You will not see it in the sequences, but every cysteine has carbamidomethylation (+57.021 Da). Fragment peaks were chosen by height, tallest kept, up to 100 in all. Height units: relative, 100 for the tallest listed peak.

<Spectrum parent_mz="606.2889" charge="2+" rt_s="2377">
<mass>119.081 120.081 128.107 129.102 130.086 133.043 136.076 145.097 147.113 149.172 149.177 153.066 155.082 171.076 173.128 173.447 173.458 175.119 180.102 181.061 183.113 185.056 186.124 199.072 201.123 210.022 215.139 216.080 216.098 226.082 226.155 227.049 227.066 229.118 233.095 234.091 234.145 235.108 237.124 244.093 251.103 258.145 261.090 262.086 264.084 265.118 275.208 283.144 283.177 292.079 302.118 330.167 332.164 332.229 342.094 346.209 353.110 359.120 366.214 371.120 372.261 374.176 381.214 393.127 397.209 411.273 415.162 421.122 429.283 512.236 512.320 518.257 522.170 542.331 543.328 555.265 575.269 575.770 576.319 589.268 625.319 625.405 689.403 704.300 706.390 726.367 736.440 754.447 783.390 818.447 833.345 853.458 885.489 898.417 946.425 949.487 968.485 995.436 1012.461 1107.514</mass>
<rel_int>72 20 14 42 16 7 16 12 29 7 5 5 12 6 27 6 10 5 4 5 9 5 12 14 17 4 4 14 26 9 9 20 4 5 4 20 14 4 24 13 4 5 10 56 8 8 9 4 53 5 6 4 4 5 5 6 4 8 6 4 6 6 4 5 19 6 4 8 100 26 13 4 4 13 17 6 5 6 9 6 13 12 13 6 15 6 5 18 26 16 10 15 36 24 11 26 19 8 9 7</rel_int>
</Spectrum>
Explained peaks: 120.081 = Imm-F, 129.102 = y(1)-H2O, 130.086 = y(1)-NH3, 136.076 = Imm-Y, 147.113 = y(1), 216.098 = a(2), 226.082 = b(2)-H2O, 227.066 = b(2)-NH3, 244.093 = b(2), 275.208 = y(2), 283.177 = int(GPK), 342.094 = b(3)-NH3, 359.120 = b(3), 372.261 = y(3), 411.273 = y(4)-H2O, 429.283 = y(4), 543.328 = y(5), 706.390 = y(6), 853.458 = y(7), 968.485 = y(8)
Best match: NEDFYNGPKK
Match confidence: very strong
Modified residues: none | Calculated monoisotopic mass: 1210.5619 Da | Error: +1.2 ppm | Intensity explained: 32% | Bond coverage: 8 of 9 | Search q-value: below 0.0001 | Source protein: Uncharacterized protein (HMPREF0397_0092, D5RA57) | Protein positions: 76-85 | Organism: Fusobacterium nucleatum | Precursor neutral mass: 1210.563 Da | Order taken from the database: N1-E2
Apparently also in the isolation window: TCMELM[Oxidation]PGKK [z=2] - 262.086 = b(2), 332.229 = y(3), 393.127 = b(3), 522.170 = b(4), 576.319 = y(5), 689.403 = y(6), 818.447 = y(7), 949.487 = y(8)

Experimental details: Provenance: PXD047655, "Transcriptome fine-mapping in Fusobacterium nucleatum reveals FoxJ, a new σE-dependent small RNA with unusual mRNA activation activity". Sampled organism(s): Fusobacterium nucleatum subsp. nucleatum ATCC 23726. The sample: strain: ATCC 23726; material: cells; genome: NZ_CP028109.1. Proteolysis: trypsin. Instrument: Orbitrap Fusion, HCD.